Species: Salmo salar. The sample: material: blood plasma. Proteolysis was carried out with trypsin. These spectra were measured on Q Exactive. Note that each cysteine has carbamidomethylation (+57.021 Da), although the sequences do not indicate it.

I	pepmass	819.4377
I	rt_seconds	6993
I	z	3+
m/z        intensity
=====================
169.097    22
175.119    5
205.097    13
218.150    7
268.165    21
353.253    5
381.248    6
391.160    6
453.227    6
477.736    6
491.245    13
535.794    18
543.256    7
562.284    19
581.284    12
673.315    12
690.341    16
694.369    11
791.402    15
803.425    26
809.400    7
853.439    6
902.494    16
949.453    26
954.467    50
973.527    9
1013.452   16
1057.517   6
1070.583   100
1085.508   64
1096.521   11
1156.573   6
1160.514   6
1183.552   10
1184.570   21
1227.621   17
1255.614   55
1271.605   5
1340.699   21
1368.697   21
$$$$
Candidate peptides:
1) QNTPRPVYM[+15.9949]VAIPAVIQAGSEAK, 80%
Interpreted peaks:
169.097	internal-PA
218.150	y2
268.165	internal-PAV
381.248	internal-VAIP
491.245	y5
535.794	y11^2+
543.256	b9-18^2+
562.284	y6
673.315	y7-17
690.341	y7
694.369	b6
803.425	y8
902.494	y9
973.527	y10
1070.583	y11
1085.508	b9-18
1255.614	b11-18
1368.697	b12-18